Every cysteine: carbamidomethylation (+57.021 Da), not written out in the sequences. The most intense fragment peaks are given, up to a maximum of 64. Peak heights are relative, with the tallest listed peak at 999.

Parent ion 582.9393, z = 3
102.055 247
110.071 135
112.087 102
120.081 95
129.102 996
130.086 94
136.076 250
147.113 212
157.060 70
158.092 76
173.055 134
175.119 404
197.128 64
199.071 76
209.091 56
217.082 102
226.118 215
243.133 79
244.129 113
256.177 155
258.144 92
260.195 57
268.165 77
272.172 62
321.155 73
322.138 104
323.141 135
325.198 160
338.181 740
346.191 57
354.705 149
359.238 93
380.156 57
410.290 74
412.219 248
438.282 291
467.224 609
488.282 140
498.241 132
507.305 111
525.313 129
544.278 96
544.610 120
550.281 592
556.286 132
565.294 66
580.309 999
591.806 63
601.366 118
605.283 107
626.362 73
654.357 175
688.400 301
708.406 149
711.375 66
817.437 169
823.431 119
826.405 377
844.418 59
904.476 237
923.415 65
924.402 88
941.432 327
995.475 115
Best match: RETDYSDGDPLDVHK (0.90)
Modified residues: none
Molecular formula: C73H111N21O29
Precursor mass error: +6.0 ppm
Share of listed intensity explained: 25%
Bonds covered: 4 of 14
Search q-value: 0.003
Organism: Homo sapiens
Measured neutral mass: 1745.796 Da
Stretches of unproven order: R1-S6, D7-G8, P10-H14
Ions assigned: 147.113 (y(1)); 708.406 (y(6)); 354.705 (y(6)^2); 823.431 (y(7)); 412.219 (y(7)^2); 995.475 (y(9)); 498.241 (y(9)^2); 129.102 (y(1)-18); 130.086 (y(1)-17); 346.191 (y(6)-17^2); 102.055 (immonium E); 110.071 (immonium H); 112.087 (immonium R-17); 136.076 (immonium Y)

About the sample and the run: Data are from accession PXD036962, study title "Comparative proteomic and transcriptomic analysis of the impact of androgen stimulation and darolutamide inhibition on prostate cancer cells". The sample was taken from Homo sapiens. Experimental condition: strain: VCaP; material: prostate cancer cell line. Protease used: trypsin. Acquisition details: instrument Q Exactive Plus, fragmentation HCD.